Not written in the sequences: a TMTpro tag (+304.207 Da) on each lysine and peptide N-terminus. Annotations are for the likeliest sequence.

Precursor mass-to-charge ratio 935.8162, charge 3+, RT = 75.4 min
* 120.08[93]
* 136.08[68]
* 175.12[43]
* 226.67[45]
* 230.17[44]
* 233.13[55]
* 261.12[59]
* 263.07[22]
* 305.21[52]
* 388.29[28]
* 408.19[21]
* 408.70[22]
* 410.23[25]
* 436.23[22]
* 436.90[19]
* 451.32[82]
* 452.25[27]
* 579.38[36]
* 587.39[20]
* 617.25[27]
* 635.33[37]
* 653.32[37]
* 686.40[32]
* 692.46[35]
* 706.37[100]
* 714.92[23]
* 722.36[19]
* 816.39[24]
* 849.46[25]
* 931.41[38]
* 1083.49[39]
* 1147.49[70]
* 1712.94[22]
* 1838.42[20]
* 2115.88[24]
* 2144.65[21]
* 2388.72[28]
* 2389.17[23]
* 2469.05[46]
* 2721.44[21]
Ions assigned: y1 451.32 | y2 579.38 | y3 692.46 | b1 452.25 | b3 653.32 | b4 816.39 | b5 931.41 | b7 1147.49 | b7-CH4SO 1083.49 | int. PYF 408.19 | immonium F 120.08 | immonium Y 136.08 | cleaved tag 305.21
Matches:
1. M(+15.99)SNYDTDLFVPYFEAIQK [fairly high, 90%]
Error: +1.4 ppm
Explained intensity: 42%
Bond coverage: 8 of 17
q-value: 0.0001
Source protein: Alanine--tRNA ligase, cytoplasmic (AARS1, P49588)
Protein's organism: Homo sapiens
Measured neutral mass: 2804.427 Da
Stretches of unproven order: S2-N3, T6-D7, L8-A15

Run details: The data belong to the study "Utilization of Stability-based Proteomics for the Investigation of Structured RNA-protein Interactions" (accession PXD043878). The specimen is from Homo sapiens. Digestion was done with trypsin. The fragmentation method was HCD, and the measurements were made on Orbitrap Exploris 480.